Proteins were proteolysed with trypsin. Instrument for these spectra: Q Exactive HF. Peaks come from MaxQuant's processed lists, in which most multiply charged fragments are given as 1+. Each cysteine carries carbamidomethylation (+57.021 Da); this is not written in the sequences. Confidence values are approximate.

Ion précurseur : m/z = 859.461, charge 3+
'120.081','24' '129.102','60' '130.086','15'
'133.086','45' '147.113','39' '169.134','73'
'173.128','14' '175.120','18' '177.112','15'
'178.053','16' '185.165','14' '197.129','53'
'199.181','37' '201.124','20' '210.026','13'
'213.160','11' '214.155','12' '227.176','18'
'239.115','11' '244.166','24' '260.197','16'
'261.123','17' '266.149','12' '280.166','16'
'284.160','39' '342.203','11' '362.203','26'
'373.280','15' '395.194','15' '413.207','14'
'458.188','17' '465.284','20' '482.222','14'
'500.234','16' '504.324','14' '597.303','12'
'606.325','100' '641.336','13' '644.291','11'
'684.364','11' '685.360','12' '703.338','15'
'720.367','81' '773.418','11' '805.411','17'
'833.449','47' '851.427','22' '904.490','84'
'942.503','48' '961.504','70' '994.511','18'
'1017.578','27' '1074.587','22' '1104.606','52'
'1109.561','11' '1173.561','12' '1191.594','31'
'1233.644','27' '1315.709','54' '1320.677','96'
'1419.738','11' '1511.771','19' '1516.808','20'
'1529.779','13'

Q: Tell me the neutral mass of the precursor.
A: Mass (neutral) 2575.361 Da, computed as (m/z − 1.00728) × 3.

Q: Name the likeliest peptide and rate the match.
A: KPPHSQGKISPVSESLAINPFSQK (probable, 90%)

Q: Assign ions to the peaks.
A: 120.081 = immonium F, 129.102 = y1-H2O, 130.086 = y1-NH3, 147.113 = y1, 169.134 = internal PV-CO, 173.128 = internal IS-CO, 197.129 = internal PV, 201.124 = internal IS, 266.149 = internal SPV-H2O, 284.160 = internal SPV, 362.203 = y3, 500.234 = internal PVSES, 606.325 = y5, 703.338 = y6-NH3, 720.367 = y6, 833.449 = y7, 904.490 = y8, 1017.578 = y9, 1104.606 = y10, 1233.644 = y11, 1320.677 = y12, 1419.738 = y13, 1516.808 = y14

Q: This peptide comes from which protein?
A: mRNA transport factor GFD1 (GFD1, Q04839, Saccharomyces cerevisiae), residues 78 to 101.

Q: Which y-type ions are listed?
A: y1, y3, y5, y6, y7, y8, y9, y10, y11, y12, y13 and y14.

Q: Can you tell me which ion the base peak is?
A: Assignment for m/z 606.325: y5, i.e. the last 5 residues (PFSQK), charge 1+.